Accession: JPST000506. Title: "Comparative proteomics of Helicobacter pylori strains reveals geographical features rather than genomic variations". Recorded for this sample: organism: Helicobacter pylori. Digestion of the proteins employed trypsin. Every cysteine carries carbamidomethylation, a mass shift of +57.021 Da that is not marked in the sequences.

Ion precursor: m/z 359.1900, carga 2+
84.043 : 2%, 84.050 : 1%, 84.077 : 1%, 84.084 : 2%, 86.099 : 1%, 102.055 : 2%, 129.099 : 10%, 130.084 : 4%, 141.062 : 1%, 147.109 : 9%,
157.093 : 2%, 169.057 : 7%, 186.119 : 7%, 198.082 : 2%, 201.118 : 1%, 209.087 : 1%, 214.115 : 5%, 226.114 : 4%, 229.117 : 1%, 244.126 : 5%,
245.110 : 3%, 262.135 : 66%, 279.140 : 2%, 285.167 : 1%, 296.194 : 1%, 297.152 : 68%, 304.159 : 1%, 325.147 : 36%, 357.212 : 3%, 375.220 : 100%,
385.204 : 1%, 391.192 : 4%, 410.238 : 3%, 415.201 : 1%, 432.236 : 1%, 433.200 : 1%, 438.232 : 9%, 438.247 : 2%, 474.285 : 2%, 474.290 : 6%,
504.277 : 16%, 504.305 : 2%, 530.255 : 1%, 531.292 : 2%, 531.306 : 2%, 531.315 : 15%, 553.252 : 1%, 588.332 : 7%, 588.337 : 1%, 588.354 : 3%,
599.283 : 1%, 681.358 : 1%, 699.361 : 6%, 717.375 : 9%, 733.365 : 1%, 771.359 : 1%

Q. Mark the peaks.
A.
84.043,E-H2O immonium
86.099,L/I immonium
102.055,a1
130.084,y1-NH3
229.117,internal-LD
244.126,y2-H2O
245.110,y2-NH3
262.135,y2
325.147,b4-H2O
357.212,y3-H2O
375.220,y3
385.204,internal-GVLD
438.232,b5-H2O
474.290,y4
531.315,y5
553.252,b6-H2O
588.337,y6
717.375,prec

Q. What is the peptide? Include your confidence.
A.
* EGGVLDK, 99%